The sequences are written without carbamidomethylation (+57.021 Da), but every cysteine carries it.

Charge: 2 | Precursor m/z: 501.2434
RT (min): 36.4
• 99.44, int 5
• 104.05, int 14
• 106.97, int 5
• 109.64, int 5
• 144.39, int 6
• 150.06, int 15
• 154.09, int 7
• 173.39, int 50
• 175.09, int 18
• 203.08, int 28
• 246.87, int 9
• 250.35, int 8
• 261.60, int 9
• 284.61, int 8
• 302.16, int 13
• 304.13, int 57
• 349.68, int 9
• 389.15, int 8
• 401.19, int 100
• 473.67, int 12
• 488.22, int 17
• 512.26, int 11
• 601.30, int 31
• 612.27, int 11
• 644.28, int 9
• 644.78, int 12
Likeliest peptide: MAVLDAPPGM
Posterior probability: 0.99
Mods: none; Elemental formula: C43H72N10O13S2; Monoisotopic mass: 1000.4722 Da; Mass error: +0.1 ppm; Protein's organism: Ferrimicrobium acidiphilum; Measured neutral mass: 1000.472 Da; Specificity: one end was not made by the enzyme
Peak assignments: {"immonium M": 104.05, "y1": 150.06, "a2": 175.09, "b2": 203.08, "b3": 302.16, "y3": 304.13, "y4": 401.19, "b5-H2O": 512.26, "b6": 601.30}

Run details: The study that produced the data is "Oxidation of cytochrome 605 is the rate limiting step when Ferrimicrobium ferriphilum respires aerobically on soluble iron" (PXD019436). The sample is from Ferrimicrobium acidiphilum DSM 19497. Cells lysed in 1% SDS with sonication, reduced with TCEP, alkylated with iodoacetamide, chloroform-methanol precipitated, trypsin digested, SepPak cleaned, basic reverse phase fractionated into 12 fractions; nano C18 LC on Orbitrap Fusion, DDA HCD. Recorded for this sample: run type: fraction series; strain: DSM 19497; material: cells; fraction: basic reverse phase fraction 08. Proteins were subjected to digestion with trypsin. The mass spectrometer used was Orbitrap Fusion, with HCD as the fragmentation method.